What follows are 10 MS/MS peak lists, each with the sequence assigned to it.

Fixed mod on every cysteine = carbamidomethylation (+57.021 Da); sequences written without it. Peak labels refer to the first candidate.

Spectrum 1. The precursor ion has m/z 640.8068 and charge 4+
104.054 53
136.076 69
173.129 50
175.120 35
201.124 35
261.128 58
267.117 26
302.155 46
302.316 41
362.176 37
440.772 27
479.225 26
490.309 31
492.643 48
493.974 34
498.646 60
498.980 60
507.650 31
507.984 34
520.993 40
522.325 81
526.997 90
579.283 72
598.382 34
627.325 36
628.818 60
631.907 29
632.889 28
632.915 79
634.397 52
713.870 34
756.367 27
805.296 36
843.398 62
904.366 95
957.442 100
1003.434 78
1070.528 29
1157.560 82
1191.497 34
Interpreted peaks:
175.12: y1 +R
627.33: y5
756.37: y6 +E
843.40: y7 +S
957.44: y8 +N
479.23: y8^2+
1070.53: y9 +L
1157.56: y10 +S
579.28: y10^2+
628.82: y11^2+ +V
713.87: y13^2+ +GL
805.30: b7
904.37: b8 +V
1003.43: b9 +V
1191.50: b11 +MG
267.12: a2
173.13: int SL-CO
201.12: int SL
302.16: int MGL
104.05: immonium M
136.08: immonium Y
Peptide: YMNGHSDVVMGLVSLNSESLHDR (0.99)

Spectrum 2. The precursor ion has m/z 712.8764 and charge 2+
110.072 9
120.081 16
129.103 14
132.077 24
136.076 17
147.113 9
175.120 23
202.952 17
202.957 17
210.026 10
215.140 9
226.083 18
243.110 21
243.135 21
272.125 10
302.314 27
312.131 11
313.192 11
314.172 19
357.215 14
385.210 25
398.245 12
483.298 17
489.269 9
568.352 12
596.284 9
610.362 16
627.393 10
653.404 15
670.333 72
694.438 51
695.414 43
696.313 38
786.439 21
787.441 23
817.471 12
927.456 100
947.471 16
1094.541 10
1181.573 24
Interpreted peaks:
175.12: y1 +R
927.46: y9
243.14: b2 +LE
314.17: b3 +A
385.21: b4 +A
215.14: a2
357.22: a4
272.13: int EAA
Peptide: LEAALPGEEGSVPR (0.90)

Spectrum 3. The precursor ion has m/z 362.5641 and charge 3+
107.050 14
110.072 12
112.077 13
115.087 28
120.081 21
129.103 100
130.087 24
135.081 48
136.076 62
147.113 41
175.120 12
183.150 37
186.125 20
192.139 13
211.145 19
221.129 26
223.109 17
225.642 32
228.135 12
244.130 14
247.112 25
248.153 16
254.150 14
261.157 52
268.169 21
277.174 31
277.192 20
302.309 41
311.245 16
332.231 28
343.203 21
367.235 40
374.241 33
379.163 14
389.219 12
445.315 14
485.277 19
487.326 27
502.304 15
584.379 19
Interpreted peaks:
147.11: y1 +K
261.16: y2 +N
374.24: y3 +I
487.33: y4 +L
584.38: y5 +P
389.22: b3 +YKP
502.30: b4 +L
129.10: y1-H2O
130.09: y1-NH3
244.13: y2-NH3
485.28: b4-NH3
136.08: immonium Y
Peptide: YKPLPLINK (0.99)

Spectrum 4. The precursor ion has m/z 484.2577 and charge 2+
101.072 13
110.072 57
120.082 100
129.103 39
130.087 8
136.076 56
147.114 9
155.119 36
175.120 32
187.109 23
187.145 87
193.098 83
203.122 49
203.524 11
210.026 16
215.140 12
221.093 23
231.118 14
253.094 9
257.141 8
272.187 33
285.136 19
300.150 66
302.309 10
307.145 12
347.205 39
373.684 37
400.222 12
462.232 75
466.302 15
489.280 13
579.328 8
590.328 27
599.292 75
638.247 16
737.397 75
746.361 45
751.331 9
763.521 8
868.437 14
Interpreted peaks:
175.12: y1 +R
489.28: y4 +VQS
590.33: y5 +T
737.40: y6 +F
868.44: y7 +M
231.12: b2 +VM
203.12: a2
101.07: immonium Q
120.08: immonium F
Peptide: VMFTVQSR (0.99)

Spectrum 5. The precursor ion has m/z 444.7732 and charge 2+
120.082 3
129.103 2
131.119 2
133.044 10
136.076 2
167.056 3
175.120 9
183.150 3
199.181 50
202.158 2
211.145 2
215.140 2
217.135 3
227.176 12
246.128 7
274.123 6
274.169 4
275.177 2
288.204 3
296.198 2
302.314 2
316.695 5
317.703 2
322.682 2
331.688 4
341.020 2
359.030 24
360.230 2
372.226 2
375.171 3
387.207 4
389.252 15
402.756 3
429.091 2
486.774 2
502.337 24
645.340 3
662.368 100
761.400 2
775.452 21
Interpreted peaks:
175.12: y1 +R
288.20: y2 +L
389.25: y3 +T
502.34: y4 +L
662.37: y5 +C
331.69: y5^2+
775.45: y6 +L
227.18: b2 +LL
387.21: b3 +C
372.23: y3-NH3
645.34: y5-NH3
322.68: y5-H2O^2+
199.18: a2
215.14: int LT
246.13: int LC-CO
274.12: int LC
375.17: int CLT
133.04: immonium C(cam)
Peptide: LLCLTLR (0.99)

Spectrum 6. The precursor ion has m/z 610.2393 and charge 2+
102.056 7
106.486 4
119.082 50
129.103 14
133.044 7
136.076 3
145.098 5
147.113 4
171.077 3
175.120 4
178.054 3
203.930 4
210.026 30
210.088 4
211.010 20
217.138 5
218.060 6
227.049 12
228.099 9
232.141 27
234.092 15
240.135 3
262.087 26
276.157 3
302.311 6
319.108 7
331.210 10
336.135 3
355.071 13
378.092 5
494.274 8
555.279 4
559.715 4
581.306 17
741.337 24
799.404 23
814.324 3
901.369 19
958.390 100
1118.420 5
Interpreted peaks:
175.12: y1 +R
232.14: y2 +G
331.21: y3 +V
494.27: y4 +Y
581.31: y5 +S
741.34: y6 +C
901.37: y7 +C
958.39: y8 +G
1118.42: y9 +C
559.72: y9^2+
262.09: b2 +TC
319.11: b3 +G
234.09: a2
218.06: int CG
378.09: int CGC
133.04: immonium C(cam)
136.08: immonium Y
Peptide: TCGCCSYVGR (0.99)

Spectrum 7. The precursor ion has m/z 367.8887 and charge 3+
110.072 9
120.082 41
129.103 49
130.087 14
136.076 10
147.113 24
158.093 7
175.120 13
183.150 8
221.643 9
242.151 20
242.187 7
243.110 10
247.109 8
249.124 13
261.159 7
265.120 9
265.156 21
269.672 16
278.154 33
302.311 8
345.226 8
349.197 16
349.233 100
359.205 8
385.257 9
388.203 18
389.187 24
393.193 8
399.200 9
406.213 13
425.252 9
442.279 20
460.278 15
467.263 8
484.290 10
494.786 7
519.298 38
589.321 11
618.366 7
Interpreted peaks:
147.11: y1 +K
278.15: y2 +M
406.21: y3 +Q
519.30: y4 +I
618.37: y5 +V
494.79: y8^2+ +KNQ
242.19: b2 +LK
484.29: b4 +NQ
129.10: y1-H2O
130.09: y1-NH3
388.20: y3-H2O
389.19: y3-NH3
467.26: b4-NH3
Peptide: LKNQVIQMK (0.99)

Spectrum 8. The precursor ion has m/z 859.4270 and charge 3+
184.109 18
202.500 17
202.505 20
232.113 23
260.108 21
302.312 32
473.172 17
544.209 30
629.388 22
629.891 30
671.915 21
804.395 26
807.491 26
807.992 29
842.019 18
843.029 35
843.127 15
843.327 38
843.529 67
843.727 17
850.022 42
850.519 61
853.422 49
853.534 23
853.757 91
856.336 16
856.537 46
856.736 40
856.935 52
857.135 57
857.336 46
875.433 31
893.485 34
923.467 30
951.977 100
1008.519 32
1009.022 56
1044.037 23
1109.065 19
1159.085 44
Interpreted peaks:
804.40: y7
875.43: y8 +A
923.47: y17^2+
951.98: y18^2+ +G
1008.52: y19^2+ +L
1044.04: y20^2+ +A
1159.09: y22^2+ +TE
260.11: b2 +QM
473.17: b4-NH3
544.21: b5-NH3
232.11: a2
853.42: parent-H2O^3+
853.76: parent-NH3^3+
1009.02: y19^2+ 13C
Peptide: QMTEALGPSTIRDMAVAGPEM(+15.99)QVK (0.90)

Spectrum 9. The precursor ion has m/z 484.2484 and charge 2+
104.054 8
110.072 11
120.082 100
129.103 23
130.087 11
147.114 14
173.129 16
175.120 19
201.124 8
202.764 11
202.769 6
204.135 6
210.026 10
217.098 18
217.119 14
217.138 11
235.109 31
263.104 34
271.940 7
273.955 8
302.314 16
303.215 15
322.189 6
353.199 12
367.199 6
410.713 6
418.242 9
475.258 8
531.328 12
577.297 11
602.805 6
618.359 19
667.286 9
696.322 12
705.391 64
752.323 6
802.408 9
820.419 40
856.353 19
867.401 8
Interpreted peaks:
147.11: y1 +K
303.22: y2 +R
418.24: y3 +D
531.33: y4 +L
618.36: y5 +S
705.39: y6 +S
353.20: y6^2+
820.42: y7 +D
410.71: y7^2+
263.10: b2 +FD
129.10: y1-H2O
130.09: y1-NH3
802.41: y7-H2O
235.11: a2
173.13: int SL-CO
201.12: int SL
120.08: immonium F
Peptide: FDSSLDRK (0.99)

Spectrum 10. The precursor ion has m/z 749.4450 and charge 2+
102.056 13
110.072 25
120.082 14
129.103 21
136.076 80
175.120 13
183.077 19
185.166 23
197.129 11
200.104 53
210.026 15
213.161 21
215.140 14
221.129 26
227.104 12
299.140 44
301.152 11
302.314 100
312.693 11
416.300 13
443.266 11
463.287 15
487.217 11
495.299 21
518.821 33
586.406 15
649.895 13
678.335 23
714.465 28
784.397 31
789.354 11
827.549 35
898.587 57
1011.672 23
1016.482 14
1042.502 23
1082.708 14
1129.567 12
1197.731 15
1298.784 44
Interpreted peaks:
416.30: y3 +LRK
586.41: y5 +AV
714.47: y6 +Q
827.55: y7 +L
898.59: y8 +A
1011.67: y9 +L
1082.71: y10 +A
1197.73: y11 +D
1298.78: y12 +T
649.90: y12^2+
200.10: b2 +AQ
301.15: b3 +T
487.22: b5 +DA
129.10: y1-H2O
183.08: b2-NH3
Peptide: AQTDALALQAVLRK (0.99)

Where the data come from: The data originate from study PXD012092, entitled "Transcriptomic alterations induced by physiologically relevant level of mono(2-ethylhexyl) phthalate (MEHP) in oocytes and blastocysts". The biological material was derived from Bos taurus. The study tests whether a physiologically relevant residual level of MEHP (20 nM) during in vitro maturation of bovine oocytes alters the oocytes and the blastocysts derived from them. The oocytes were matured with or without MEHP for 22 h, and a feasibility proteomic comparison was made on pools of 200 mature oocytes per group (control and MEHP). Recorded for this sample: material: in vitro matured oocytes (pool of 200). The protease used was trypsin. Spectra were acquired on Q Exactive.